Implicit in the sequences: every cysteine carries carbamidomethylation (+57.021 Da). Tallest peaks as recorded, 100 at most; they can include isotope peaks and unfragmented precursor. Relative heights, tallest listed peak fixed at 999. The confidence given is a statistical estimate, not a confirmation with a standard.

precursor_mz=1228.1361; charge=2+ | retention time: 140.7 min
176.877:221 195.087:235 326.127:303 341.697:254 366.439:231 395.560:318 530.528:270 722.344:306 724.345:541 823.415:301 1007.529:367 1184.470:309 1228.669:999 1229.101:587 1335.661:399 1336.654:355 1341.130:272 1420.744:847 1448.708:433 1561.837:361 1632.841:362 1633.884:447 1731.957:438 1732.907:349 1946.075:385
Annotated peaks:
mz,ion
722.344,y6
1335.661,y12
1448.708,y13
1561.837,y14
1632.841,y15
1731.957,y16
195.087,b2
326.127,b3
724.345,b7
823.415,b8
1007.529,b10
1336.654,y12 isotope
Best hit: GHMLADVVAIIGTQDIVFGEVDR
Confidence in the match: probable, 90%
Elemental formula: C108H175N29O34S
Share of listed intensity explained: 44%
Backbone bonds with an ion: 8 of 22
Protein: NADH dehydrogenase [ubiquinone] iron-sulfur protein 2, mitochondrial (NDUFS2, O75306)
Position in protein: 441-463
Order not shown by the fragments: G1-H2, L4-V7, G12-V17, F18-R23

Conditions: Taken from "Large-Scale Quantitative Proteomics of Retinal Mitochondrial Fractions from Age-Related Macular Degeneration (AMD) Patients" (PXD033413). Species of origin: Homo sapiens. Recorded for this sample: material: retinal pigment epithelium, organelle-enriched fraction; clinical group: no AMD (Minnesota Grading System stage 1). For digestion, trypsin was used. Acquired on Orbitrap Fusion Lumos.